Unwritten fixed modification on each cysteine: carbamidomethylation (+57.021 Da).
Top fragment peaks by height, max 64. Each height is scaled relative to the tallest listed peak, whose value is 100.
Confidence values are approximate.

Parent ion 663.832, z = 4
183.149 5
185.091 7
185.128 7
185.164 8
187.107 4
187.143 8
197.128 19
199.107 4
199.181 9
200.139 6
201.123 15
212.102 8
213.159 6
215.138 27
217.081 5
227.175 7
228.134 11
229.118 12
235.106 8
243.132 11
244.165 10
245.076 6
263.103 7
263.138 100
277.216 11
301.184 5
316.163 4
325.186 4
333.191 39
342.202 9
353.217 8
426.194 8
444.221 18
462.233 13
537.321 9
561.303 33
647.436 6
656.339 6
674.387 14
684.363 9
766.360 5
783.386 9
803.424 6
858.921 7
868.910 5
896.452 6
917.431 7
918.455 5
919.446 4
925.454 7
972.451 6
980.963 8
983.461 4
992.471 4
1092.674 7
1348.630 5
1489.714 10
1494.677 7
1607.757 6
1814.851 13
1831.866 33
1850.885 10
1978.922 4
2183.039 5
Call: ELLNSIELTQNTLINDELVEWK + a calcium ion in place of two protons (+37.947 Da) (site open), uncertain, 40%; alternatively other, uncertain, 60%
Interpreted peaks:
| m/z | ion |
|---|---|
| 215.138 | a2 |
| 243.132 | b2 |
| 316.163 | y2-NH3 |
| 333.191 | y2 |
| 342.202 | ELV internal |
| 444.221 | y3-H2O |
| 462.233 | y3 |
| 561.303 | y4 |
| 674.387 | y5 |
| 803.424 | y6 |
| 918.455 | y7 |
| 983.461 | y16-NH3(2+) |
| 1489.714 | b13-H2O |
| 1831.866 | b16-H2O |
| 1978.922 | b17 |
| 2183.039 | y18 |

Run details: The sample originates from Mus musculus. Experimental condition: strain: NOD; material: pancreatic islets. enzyme=trypsin. The spectra were recorded on timsTOF. The software merged each recognised isotope cluster into one peak at charge 1.